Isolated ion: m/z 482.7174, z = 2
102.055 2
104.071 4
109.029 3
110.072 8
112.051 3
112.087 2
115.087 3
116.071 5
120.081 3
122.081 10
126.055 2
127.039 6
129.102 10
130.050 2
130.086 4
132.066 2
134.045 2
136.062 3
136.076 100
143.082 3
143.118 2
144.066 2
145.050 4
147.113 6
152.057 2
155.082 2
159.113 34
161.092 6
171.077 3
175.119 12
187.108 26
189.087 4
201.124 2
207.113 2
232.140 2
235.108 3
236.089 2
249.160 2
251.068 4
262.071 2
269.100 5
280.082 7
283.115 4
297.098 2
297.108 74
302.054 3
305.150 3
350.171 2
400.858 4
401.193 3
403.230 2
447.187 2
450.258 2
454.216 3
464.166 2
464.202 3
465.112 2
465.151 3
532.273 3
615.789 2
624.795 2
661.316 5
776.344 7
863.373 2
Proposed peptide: TSDEQ[+0.9840]LDR, strong, 90%
Mods: deamidation on Q5
Molecular formula: C37H61N11O19
Calculated monoisotopic mass: 963.4145 Da
Matched intensity: 11%
Bonds covered: 6 of 7
Annotated peaks:
  175.119 y1 +R
  403.230 y3 +LD
  532.273 y4 +Q[+0.9840]
  661.316 y5 +E
  776.344 y6 +D
  863.373 y7 +S
  189.087 b2 +TS
  171.077 b2-H2O
  161.092 a2
  102.055 Imm-E
  112.087 Imm-R-NH3

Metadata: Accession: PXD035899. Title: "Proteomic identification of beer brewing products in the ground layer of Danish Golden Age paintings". Palaeoproteomic analysis of the ground layer of canvas paintings from the Danish Golden Age, to identify the protein-based materials used. Samples from ten paintings were digested and measured by LC-MS/MS alongside laboratory blanks, and the data were also processed with a metabolomics workflow. Canvas samples extracted in GuHCl/TCEP/CAA/Tris at 80°C, LysC then trypsin digestion, C18 stage-tip cleanup; nanoLC C18 77 min gradient, DDA on Q Exactive HF (pilot top12, main top10) or Q Exactive HF-X. Sample conditions: material: painting ground layer (canvas). The protease used was trypsin. The mass spectrometer used was Q Exactive HF, with HCD as the fragmentation method.